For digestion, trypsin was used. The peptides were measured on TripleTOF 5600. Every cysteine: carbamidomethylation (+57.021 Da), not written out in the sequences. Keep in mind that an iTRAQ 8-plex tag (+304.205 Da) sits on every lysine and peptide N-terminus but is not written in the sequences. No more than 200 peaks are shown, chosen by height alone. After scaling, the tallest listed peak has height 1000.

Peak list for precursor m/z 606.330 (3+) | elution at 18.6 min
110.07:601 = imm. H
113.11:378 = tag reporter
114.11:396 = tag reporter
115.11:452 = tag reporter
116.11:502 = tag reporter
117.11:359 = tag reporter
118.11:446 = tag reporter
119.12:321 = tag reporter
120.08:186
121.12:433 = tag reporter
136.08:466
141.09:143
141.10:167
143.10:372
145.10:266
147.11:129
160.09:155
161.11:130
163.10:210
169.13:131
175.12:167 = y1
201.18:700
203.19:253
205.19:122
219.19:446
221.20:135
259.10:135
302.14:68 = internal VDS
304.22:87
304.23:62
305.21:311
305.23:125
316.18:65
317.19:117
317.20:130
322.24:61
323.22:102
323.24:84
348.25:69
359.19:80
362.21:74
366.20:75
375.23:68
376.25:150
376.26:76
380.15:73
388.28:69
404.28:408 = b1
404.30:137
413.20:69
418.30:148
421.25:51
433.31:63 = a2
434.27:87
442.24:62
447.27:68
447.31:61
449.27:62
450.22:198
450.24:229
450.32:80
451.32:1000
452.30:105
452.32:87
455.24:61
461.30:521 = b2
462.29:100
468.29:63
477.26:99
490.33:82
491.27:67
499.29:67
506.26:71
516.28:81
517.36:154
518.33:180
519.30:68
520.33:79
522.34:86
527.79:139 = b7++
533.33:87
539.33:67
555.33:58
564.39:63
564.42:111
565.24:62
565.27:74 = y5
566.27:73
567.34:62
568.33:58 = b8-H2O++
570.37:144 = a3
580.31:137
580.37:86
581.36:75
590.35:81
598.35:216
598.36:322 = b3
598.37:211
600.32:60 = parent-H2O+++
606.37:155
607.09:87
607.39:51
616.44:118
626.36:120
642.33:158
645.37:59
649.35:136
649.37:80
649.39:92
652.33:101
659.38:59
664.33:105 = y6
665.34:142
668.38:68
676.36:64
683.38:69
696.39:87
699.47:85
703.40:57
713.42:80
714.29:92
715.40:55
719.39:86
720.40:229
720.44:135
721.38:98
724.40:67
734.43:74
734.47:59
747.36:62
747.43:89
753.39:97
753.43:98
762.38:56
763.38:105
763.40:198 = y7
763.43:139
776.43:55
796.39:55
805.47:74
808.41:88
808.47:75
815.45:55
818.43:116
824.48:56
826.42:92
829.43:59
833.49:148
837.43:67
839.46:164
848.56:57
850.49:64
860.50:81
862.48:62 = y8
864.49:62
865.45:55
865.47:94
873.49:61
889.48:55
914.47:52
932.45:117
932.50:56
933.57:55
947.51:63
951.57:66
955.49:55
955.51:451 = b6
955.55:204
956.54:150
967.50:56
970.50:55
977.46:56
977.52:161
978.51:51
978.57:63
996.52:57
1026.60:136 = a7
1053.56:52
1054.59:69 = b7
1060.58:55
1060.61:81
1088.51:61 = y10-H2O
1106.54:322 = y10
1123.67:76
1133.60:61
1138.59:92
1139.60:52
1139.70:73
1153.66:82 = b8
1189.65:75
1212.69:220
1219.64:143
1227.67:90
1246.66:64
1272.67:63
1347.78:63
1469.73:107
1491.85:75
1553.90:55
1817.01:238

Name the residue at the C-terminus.
It is arginine (R).

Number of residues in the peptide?
Residues: 14.

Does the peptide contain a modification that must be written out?
No reportable modification.

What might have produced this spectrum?
VGHIEDVVVDSSTR
Match confidence: very high

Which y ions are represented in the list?
y1, y5, y6, y7, y8 and y10.